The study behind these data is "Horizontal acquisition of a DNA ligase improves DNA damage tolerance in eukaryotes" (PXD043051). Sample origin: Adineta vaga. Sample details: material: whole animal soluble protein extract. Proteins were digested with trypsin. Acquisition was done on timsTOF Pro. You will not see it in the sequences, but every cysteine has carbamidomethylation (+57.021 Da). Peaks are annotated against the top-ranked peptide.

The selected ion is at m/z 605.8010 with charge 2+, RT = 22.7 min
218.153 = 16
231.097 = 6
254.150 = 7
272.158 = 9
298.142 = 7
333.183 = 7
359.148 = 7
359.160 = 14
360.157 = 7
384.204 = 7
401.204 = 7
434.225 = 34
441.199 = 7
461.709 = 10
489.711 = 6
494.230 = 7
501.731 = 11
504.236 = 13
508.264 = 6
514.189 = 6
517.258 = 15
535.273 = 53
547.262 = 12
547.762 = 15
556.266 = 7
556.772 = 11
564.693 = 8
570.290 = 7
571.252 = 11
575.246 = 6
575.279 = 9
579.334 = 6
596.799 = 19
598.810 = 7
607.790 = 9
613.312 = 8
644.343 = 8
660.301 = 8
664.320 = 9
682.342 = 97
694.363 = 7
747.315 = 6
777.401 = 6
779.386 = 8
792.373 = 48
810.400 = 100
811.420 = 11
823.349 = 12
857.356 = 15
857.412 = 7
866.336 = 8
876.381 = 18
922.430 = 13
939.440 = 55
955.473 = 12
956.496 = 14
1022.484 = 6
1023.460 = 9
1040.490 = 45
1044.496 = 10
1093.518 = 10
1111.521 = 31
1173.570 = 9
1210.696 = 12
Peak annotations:
| m/z | ion |
|---|---|
| 810.400 | y7 |
| 682.342 | y6 |
| 939.440 | y8 |
| 535.273 | y5 |
| 1040.490 | y9 |
| 434.225 | y4 |
| 1111.521 | y10 |
| 596.799 | precursor-H2O²⁺ |
| 218.153 | y2 |
| 517.258 | y5-H2O |
| 547.762 | y10-NH3²⁺ |
| 922.430 | y8-NH3 |
| 547.262 | y10-H2O²⁺ |
| 461.709 | y8-NH3²⁺ |
| 1093.518 | y10-H2O |
| 1023.460 | y9-NH3 |
| 272.158 | b3 |
| 664.320 | y6-H2O |
| 254.150 | b3-H2O |
| 333.183 | y3 |
| 556.266 | y10²⁺ |
| 401.204 | b4 |
| 1022.484 | y9-H2O |
| 231.097 | internal TE |
Proposed peptides:
* VATEQFTTDAK | secure, 99%
Elemental formula: C52H83N13O20; Calculated mass: 1209.5877 Da; Error: -0.2 ppm; Intensity explained: 59%; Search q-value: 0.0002; Stretches of unproven order: A10-K11